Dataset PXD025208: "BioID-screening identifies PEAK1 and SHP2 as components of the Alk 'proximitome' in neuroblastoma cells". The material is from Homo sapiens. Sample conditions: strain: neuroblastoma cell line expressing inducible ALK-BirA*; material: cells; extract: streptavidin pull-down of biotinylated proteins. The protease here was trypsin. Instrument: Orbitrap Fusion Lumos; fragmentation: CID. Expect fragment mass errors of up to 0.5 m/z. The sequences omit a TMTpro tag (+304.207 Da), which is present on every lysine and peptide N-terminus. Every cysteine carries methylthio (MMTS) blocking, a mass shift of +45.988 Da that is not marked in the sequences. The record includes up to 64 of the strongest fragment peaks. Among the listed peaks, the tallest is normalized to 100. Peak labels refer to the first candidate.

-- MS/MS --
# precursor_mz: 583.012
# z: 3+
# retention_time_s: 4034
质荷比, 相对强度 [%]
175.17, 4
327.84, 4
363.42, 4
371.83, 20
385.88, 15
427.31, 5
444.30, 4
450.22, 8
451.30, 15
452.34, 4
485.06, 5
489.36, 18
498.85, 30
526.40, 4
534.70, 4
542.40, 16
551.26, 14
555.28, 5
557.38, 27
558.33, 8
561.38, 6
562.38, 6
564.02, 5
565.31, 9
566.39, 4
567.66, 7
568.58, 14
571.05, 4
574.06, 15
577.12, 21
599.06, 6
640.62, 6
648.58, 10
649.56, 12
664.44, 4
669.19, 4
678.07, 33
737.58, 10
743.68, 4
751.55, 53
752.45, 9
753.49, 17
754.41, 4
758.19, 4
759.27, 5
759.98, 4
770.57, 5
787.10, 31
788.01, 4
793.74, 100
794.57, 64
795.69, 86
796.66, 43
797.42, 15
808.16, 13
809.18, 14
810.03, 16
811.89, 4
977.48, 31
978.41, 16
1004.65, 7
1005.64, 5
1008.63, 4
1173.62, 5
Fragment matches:
ion	m/z
y1 +R	175.17
y4 +GFA	450.22
y5 +T	551.26
y6 +I	664.44
y9 +PES	977.48
y9++	489.36
y11 +PV	1173.62
b4	770.57
b4++	385.88
b6++ +PE	498.85
b7++ +S	542.40
b8++ +I	599.06
b9++ +T	649.56
b10++ +G	678.07
b12++ +FA	787.10
b2-NH3	557.38
b4-NH3	753.49
b11++ or y7	751.55
p-H2O+++	577.12
b2-NH3 isotope	558.33
b4-NH3 isotope	754.41
y9 isotope	978.41
Call: RLPVPESITGFAR
Probability correct: 0.99
Formula: C73[13C]7H132N20[15N]2O21; Calculated mass: 1746.0113 Da; Matched intensity: 40%; Backbone bonds with an ion: 8 of 12; Protein: CDGSH iron-sulfur domain-containing protein 2 (CISD2, Q8N5K1); Protein positions: 20-32; Residues the ladder does not order: R1-L2, P3-V4, P5-E6, F11-A12